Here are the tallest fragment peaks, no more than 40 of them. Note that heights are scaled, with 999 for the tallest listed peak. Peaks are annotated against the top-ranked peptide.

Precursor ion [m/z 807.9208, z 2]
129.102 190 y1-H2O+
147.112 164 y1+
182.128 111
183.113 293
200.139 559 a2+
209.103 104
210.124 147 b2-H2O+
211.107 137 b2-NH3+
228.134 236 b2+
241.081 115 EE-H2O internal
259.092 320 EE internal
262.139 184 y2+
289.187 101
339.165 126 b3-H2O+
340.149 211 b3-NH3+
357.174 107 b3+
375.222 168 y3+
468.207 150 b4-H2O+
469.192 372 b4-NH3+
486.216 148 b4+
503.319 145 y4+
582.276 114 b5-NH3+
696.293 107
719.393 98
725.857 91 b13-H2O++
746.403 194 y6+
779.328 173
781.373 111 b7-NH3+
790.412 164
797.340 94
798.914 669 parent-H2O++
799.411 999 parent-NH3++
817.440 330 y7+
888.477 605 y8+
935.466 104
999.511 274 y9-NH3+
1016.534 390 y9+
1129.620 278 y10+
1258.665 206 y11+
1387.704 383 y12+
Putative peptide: QVEELQAANEKLDK (0.99)
PTMs: none
Formula: C68H115N19O26
Theoretical neutral mass: 1613.8261 Da
Precursor mass error: +0.6 ppm
Intensity explained: 86%
Cleavages seen: 11 of 13
Order not fixed by the main ion series: Q1-V2, N9-E10

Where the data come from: The sample under study is from Nasonia vitripennis. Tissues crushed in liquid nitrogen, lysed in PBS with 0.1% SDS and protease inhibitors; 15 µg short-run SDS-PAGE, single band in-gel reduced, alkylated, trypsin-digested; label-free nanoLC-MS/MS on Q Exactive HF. Digestion protease: trypsin. Acquired on Q Exactive HF.